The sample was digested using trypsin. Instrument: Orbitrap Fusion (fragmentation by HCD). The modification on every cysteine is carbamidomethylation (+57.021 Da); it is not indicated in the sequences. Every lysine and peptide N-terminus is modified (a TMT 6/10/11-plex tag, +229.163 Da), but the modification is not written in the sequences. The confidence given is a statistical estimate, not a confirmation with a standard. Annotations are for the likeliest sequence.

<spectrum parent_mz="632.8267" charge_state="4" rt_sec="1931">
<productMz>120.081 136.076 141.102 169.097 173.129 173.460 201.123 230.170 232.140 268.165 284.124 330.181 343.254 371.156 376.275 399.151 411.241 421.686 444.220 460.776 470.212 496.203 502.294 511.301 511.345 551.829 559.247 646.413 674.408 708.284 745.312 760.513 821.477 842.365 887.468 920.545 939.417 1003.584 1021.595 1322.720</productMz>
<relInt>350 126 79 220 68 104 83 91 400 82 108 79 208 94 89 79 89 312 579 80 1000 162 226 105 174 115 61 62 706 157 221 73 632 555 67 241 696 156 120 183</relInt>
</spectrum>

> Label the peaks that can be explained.
232.140,y(2)
444.220,y(4)
559.247,y(5)
745.312,y(7)
842.365,y(8)
421.686,y(8)(2+)
939.417,y(9)
470.212,y(9)(2+)
343.254,b(1)
511.345,b(3)
674.408,b(4)
821.477,b(5)
920.545,b(6)
1021.595,b(7)
1322.720,b(10)
1003.584,b(7)-H2O
646.413,a(4)
141.102,internal PA-CO
169.097,internal PA
173.129,internal VT-CO
201.123,internal VT
268.165,internal PAV
284.124,internal DPA
371.156,internal SDPA
399.151,internal PGED
496.203,internal PPGED
120.081,imm. F
136.076,imm. Y
230.170,intact tag

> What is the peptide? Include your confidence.
IPAYFVTVSDPAVPPGEDPDGR
Confidence: 0.99

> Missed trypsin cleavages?
None were missed.

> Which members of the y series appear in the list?
y2, y4, y5, y7, y8 and y9.